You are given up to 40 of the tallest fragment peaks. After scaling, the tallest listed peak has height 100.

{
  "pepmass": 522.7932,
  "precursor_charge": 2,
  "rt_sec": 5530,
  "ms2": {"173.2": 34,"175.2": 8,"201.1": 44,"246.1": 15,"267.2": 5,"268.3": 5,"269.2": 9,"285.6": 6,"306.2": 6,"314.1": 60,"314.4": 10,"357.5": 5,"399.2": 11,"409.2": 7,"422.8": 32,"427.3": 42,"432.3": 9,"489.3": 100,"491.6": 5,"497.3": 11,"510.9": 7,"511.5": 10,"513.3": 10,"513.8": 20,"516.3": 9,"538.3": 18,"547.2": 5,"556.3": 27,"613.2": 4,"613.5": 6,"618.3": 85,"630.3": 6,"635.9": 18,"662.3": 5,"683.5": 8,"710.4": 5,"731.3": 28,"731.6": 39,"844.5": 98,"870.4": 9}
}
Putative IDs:
  SLLLEGWAR - 99%
Modifications: none
Mass error: -4.3 ppm
Cleavages seen: 7 of 8
Precursor neutral mass: 1043.572 Da
Order taken from the database: S1-L2
Interpreted peaks: a2 173.2; y1 175.2; b2 201.1; y2 246.1; b3 314.1; a4 399.2; b4-H2O 409.2; y7++ 422.8; b4 427.3; y3 432.3; y4 489.3; parent-H2O++ 513.8; b5-H2O 538.3; b5 556.3; b6 613.5; y5 618.3; y6 731.3; y7 844.5; b8 870.4

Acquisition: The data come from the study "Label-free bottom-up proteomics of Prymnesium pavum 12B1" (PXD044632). The biological source of the sample is Prymnesium parvum. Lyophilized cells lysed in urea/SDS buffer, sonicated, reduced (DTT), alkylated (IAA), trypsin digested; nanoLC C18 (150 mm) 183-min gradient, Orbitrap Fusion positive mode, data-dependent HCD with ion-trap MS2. Sample details: strain: 12B1; material: lyophilized cell pellet; extract: tryptic peptides (urea/SDS lysate). Peptides were produced with trypsin as the protease. MS2 spectra: CID, acquired on Orbitrap Fusion. Fragment tolerance: 0.5 m/z.